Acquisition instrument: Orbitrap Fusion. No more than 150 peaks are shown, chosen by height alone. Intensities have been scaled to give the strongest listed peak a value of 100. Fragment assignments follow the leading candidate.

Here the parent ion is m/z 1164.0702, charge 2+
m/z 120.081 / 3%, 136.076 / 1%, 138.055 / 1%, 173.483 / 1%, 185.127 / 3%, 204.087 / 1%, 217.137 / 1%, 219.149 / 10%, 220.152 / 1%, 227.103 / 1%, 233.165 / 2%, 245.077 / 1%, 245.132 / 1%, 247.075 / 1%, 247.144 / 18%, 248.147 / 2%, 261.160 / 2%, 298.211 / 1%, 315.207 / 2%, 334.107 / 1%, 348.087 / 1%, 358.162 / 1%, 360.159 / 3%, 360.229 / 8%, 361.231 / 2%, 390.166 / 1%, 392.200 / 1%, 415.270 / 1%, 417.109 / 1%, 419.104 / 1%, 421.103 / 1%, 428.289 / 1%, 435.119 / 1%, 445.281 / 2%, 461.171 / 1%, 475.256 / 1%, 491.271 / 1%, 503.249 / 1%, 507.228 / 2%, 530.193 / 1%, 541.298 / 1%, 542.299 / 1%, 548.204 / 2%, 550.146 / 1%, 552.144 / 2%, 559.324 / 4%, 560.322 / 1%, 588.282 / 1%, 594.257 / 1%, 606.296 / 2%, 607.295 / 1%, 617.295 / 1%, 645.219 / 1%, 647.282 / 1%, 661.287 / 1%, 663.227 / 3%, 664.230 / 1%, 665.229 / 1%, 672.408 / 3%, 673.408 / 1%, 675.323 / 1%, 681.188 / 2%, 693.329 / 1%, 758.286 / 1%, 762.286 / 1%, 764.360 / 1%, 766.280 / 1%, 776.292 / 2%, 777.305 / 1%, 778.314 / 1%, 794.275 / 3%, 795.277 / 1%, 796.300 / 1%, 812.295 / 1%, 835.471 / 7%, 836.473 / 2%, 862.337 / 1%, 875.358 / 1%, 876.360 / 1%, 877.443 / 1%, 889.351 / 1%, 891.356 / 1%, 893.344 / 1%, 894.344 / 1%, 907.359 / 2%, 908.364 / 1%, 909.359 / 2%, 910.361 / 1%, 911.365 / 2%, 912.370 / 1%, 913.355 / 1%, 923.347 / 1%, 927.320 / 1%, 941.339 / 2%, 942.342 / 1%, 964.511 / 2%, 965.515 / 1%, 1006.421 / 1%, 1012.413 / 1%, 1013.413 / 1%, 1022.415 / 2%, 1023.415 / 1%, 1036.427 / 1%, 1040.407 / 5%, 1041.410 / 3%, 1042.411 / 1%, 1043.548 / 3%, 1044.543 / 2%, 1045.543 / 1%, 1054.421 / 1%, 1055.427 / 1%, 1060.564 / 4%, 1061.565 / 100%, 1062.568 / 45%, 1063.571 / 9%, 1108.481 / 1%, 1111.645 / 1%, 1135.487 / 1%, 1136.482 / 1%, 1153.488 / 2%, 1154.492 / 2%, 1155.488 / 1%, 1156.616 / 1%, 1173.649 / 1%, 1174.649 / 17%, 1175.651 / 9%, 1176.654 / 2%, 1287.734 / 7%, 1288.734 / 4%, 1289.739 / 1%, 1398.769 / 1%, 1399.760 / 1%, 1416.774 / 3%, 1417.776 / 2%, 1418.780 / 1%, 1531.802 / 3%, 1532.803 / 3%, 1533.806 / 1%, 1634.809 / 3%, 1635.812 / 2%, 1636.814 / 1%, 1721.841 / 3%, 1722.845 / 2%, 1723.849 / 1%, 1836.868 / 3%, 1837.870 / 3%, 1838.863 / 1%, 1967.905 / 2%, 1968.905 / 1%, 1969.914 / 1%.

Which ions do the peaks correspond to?
y8 at 1061.565, y8 isotope at 1062.568, b2 at 247.144, y9 at 1174.649, a2 at 219.149, y9 isotope at 1175.651, y8 2nd isotope at 1063.571, b3 at 360.229, y10 at 1287.734, y6 at 835.471, b9 at 1040.407, y10 isotope at 1288.734, y4 at 559.324, y1 at 185.127, y12 at 1531.802, y11 at 1416.774, imm F at 120.081, y5 at 672.408, y15 at 1836.868, y8-H2O at 1043.548, y14 at 1721.841, b9 isotope at 1041.410, IMD internal at 360.159, y15 isotope at 1837.870, y13 at 1634.809, y12 isotope at 1532.803, y11 isotope at 1417.776, y14 isotope at 1722.845, y6 isotope at 836.473, y13 isotope at 1635.812, b8 at 911.365, y8-H2O isotope at 1044.543, b5 at 606.296, b10 at 1153.488, y9 2nd isotope at 1176.654, b2 isotope at 248.147, FIMD internal at 507.228, FI internal at 261.160, b3 isotope at 361.231, FI-CO internal at 233.165, y3 at 445.281, y16 at 1967.905, b10 isotope at 1154.492, y7 at 964.511, y2 at 298.211, DEL internal at 358.162, y15 2nd isotope at 1838.863, PEYLNF internal at 764.360, y16 isotope at 1968.905, y10 2nd isotope at 1289.739, IM-CO internal at 217.137, a2 isotope at 220.152, PEY internal at 390.166, y14 2nd isotope at 1723.849, a9 at 1012.413, CDEL internal at 461.171, y13 2nd isotope at 1636.814, b9 2nd isotope at 1042.411, MDS internal at 334.107, SCDE internal at 435.119, b8 isotope at 912.370, IM internal at 245.132, y5 isotope at 673.408, b10-H2O at 1135.487, b6 at 693.329, y16 2nd isotope at 1969.914, MD internal at 247.075, y12 2nd isotope at 1533.806, DSCD internal at 421.103, b4 at 491.271, b6-H2O at 675.323, PE internal at 227.103, y11 2nd isotope at 1418.780, y8-H2O 2nd isotope at 1045.543, y11-H2O at 1398.769, y4 isotope at 560.322, FIM internal at 392.200, y4-NH3 at 542.299, CDE internal at 348.087, IPEY internal at 503.249, y11-H2O isotope at 1399.760, b10 2nd isotope at 1155.488, b10-H2O isotope at 1136.482, a9 isotope at 1013.413, PEYLN internal at 617.295, b5 isotope at 607.295, b5-H2O at 588.282, DE internal at 245.077, y7 isotope at 965.515, imm Y at 136.076

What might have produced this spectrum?
VFIMDSCDELIPEYLNFIR(+10.01) (confidence 0.99)